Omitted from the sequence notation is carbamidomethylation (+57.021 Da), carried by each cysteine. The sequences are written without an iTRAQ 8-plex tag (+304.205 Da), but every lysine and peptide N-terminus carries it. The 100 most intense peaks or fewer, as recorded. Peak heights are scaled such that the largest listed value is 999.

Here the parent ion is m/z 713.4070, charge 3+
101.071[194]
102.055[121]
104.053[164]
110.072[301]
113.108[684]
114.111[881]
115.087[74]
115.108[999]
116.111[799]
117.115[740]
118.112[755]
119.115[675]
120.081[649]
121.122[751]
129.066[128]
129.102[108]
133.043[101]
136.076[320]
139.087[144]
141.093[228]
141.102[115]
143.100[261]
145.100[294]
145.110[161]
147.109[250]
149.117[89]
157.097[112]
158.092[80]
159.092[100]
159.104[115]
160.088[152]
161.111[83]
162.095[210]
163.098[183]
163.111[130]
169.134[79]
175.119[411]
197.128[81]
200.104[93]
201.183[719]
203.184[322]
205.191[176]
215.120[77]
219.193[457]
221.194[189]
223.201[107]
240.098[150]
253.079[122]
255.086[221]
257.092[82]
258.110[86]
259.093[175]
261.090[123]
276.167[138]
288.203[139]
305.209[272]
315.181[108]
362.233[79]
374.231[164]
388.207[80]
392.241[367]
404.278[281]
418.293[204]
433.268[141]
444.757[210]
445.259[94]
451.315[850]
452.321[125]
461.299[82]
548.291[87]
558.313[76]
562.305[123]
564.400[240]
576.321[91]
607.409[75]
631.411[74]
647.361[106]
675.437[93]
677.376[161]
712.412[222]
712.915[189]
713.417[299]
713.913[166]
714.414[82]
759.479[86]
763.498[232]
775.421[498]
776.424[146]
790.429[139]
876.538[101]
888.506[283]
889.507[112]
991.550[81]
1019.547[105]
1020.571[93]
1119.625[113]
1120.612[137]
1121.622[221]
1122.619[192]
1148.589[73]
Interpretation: SPSAQLMEQVAQLK (confidence 0.99)
PTMs: only the fixed ones
Elemental formula: C79[13C]14H160N24[15N]2O28S
Monoisotopic mass: 2137.2026 Da
Precursor mass error: -1.6 ppm
Matched intensity: 46%
Cleavages seen: 10 of 13
Precursor neutral mass: 2137.199 Da
Order taken from the database: P2-S3, Q9-V10, A11-Q12
Explained peaks: 101.071 (immonium Q), 102.055 (immonium E), 104.053 (immonium M), 113.108 (reporter), 114.111 (reporter), 115.108 (reporter), 116.111 (reporter), 117.115 (reporter), 118.112 (reporter), 119.115 (reporter), 121.122 (reporter), 305.209 (whole tag), 392.241 (b1), 451.315 (y1), 452.321 (y1 iso1), 461.299 (a2), 558.313 (b3-H2O), 564.400 (y2), 576.321 (b3), 647.361 (b4), 675.437 (y3-NH3), 763.498 (y4), 775.421 (b5), 776.424 (b5 iso1), 888.506 (b6), 889.507 (b6 iso1), 991.550 (a7), 1019.547 (b7), 1148.589 (b8)

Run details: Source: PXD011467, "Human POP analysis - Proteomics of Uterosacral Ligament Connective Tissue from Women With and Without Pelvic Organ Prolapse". The sample analysed here came from Homo sapiens. The sample: material: uterosacral ligament connective tissue. enzyme=trypsin. MS/MS acquired on Q Exactive.